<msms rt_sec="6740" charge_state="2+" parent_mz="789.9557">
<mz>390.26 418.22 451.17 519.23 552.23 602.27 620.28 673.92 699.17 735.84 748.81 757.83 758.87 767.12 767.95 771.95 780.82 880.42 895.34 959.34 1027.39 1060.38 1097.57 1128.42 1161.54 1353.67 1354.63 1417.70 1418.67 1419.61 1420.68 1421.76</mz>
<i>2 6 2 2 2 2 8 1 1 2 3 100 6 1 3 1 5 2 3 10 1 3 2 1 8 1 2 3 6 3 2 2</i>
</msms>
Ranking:
* [TMTpro]-ITTPYM[Oxidation]TK[TMTpro] (99%)
Mods: a TMTpro tag on the N-terminus, oxidation on M6 and a TMTpro tag on K8 | Precursor error: -1.0 ppm | Bond coverage: 6 of 7 | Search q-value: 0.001 | Protein match: DNA-directed RNA polymerases I, II, and III subunit RPABC2 (Polr2f, P61219) | Residues: 52-59
Ion assignments: y1 = 451.17, y2 = 552.23, y5 = 959.34, y6 = 1060.38, y7 = 1161.54, b1 = 418.22, b2 = 519.23, b3 = 620.28, b5 = 880.42, b6 = 1027.39, b7 = 1128.42, b3-H2O = 602.27, prec-H2O++ = 780.82

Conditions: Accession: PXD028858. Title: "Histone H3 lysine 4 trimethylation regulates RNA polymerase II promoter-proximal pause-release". Sample: Mus musculus. The sample: strain: E14 embryonic stem cells, DPY30-mAID; material: cells; extract: immunoprecipitate; mixed conditions: vehicle (DMSO) 0 h and auxin 8 h; anti-RNA polymerase II and IgG control pull-downs. Digestion enzyme: trypsin. Note that the data were acquired on Orbitrap Fusion Lumos with CID fragmentation. Fragment tolerance: 0.5 m/z.